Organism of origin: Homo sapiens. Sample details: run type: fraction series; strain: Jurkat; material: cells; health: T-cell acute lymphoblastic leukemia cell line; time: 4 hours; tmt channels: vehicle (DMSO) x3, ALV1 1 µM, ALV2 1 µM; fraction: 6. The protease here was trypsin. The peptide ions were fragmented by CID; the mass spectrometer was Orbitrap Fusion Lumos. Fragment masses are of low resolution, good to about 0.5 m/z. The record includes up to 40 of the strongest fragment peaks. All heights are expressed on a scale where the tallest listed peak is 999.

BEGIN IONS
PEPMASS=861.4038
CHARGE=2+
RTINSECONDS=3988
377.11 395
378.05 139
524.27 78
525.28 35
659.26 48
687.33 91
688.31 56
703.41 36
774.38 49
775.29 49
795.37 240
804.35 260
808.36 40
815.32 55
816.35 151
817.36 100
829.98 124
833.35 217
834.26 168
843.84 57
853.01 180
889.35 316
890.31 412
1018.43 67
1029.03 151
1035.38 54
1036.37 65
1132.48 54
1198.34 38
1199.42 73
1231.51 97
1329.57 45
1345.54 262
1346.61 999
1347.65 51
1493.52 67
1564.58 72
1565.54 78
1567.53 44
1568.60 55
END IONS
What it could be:
1. (tmt)-FFYSDQNVDSRD [99%]
Modifications: a TMT 6/10/11-plex tag on the N-terminus
Chemical formula: C73[13C]4H109N18[15N]O26
Error: +2.0 ppm
Backbone bonds with an ion: 6 of 11
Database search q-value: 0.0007
Residues whose order the peaks leave open: F1-F2, Q6-D9, S10-R11
Ion assignments: 377.11 y_3 | 889.35 b_5 | 1345.54 y_11 or b_9 | 795.37 b_11^2 | 833.35 y_7 | 816.35 y_7-NH3 | 378.05 y_3 isotope | 817.36 y_7-NH3 isotope | 687.33 b_3 | 524.27 b_2 | 1018.43 y_9-NH3 | 815.32 y_7-H2O | 1035.38 y_9 | 774.38 b_4 | 659.26 a_3 | 1198.34 y_10 | 525.28 b_2 isotope